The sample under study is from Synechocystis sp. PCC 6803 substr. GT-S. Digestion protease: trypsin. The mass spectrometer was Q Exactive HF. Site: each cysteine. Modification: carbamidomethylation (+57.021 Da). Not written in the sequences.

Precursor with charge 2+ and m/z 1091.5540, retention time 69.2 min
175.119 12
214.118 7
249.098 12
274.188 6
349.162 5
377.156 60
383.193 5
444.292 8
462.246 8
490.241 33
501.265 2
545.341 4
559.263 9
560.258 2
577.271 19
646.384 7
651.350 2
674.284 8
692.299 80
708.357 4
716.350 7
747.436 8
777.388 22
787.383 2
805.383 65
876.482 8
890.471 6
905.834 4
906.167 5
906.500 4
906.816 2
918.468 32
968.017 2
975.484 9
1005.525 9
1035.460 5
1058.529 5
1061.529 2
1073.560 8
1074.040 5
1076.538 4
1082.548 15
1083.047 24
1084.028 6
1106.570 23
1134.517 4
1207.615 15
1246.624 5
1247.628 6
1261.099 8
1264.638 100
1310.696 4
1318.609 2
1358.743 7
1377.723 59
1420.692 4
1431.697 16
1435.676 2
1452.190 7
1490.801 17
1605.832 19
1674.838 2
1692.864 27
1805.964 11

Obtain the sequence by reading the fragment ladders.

The precursor, m/z 1091.5540 with charge state 2+, has neutral mass 2181.093 Da.

The y ladder begins at 19.018 (water plus a proton) and is read from the C-terminus:
y1 175.119: +156.101 = R
y2 274.188: +99.069 = V
y4 444.292: +170.104 = maybe A + V, or G + L/I; order not shown
y5 545.341: +101.049 = T
y6 646.384: +101.043 = T
y7 747.436: +101.052 = T
y8 876.482: +129.046 = E
y9 1005.525: +129.043 = E
y10 1106.570: +101.045 = T
y11 1207.615: +101.045 = T
y12 1264.638: +57.023 = G
y13 1377.723: +113.085 = L/I
y14 1490.801: +113.078 = L/I
y15 1605.832: +115.031 = D
y16 1692.864: +87.032 = S
y17 1805.964: +113.100 = L/I
From the final y ion to the whole peptide (MH+): 376.14 = residues not identified by this step

Take a proton (1.007) as the start and read the b series from the N-terminus:
b2 249.098: +248.091 = maybe M(+15.99) + T; order not shown
b3 377.156: +128.058 = Q
b4 490.241: +113.085 = L/I
b5 577.271: +87.030 = S
b6 692.299: +115.028 = D
b7 805.383: +113.084 = L/I
b8 918.468: +113.085 = L/I
b9 975.484: +57.016 = G
b10 1076.538: +101.054 = T
b ion 1435.676: +359.138 = residues not identified by this step

Reading, N- to C-terminus: {248.091}QLSDLLGTTEETTT{170.104}VR (unresolved stretches are given as masses). L is written for L/I.

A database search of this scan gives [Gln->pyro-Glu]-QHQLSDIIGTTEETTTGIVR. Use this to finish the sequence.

- [Gln->pyro-Glu]-QH: calculated 248.091, observed 248.091
- GI: calculated 170.106, observed 170.104
Peptide mass: 2181.091 Da (calculated).

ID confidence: near certain
Peak annotations: 175.119 is y1; 249.098 is b2; 274.188 is y2; 349.162 is a3; 377.156 is b3; 444.292 is y4; 462.246 is a4; 490.241 is b4; 545.341 is y5; 559.263 is b5-H2O; 577.271 is b5; 646.384 is y6; 674.284 is b6-H2O; 692.299 is b6; 747.436 is y7; 777.388 is a7; 805.383 is b7; 876.482 is y8; 890.471 is a8; 918.468 is b8; 975.484 is b9; 1005.525 is y9; 1058.529 is b10-H2O; 1076.538 is b10; 1082.548 is precursor-H2O(2+); 1083.047 is precursor-NH3(2+); 1106.570 is y10; 1207.615 is y11; 1246.624 is y12-H2O; 1247.628 is y12-H2O M+1; 1264.638 is y12; 1377.723 is y13; 1435.676 is b13; 1490.801 is y14; 1605.832 is y15; 1692.864 is y16; 1805.964 is y17